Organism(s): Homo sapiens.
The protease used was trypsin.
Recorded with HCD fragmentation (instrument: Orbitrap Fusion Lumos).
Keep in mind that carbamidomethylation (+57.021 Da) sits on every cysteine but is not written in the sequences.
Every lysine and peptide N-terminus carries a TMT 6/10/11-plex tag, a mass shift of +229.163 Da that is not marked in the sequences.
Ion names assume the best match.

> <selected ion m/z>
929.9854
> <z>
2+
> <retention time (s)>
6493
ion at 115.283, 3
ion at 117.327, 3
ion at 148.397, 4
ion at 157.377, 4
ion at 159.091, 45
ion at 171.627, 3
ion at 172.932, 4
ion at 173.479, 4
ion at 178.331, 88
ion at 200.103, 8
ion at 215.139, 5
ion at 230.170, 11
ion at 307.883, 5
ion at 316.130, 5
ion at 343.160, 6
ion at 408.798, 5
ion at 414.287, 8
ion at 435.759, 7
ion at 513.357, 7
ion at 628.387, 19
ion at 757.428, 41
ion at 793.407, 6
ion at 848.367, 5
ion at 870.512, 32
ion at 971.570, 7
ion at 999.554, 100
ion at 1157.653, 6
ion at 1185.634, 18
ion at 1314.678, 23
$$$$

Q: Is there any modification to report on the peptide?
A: None to report.

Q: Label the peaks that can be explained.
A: 999.554 [b7+] | 159.091 [W immonium] | 757.428 [b5+] | 870.512 [b6+] | 1314.678 [b9+] | 628.387 [b4+] | 1185.634 [b8+] | 230.170 [tag ion] | 200.103 [internal AQ] | 414.287 [b2+] | 513.357 [b3+] | 343.160 [y3-H2O+] | 316.130 [internal EW]

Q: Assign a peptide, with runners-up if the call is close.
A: ALVDELEWEIAQVD 99%

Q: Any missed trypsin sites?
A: No missed sites.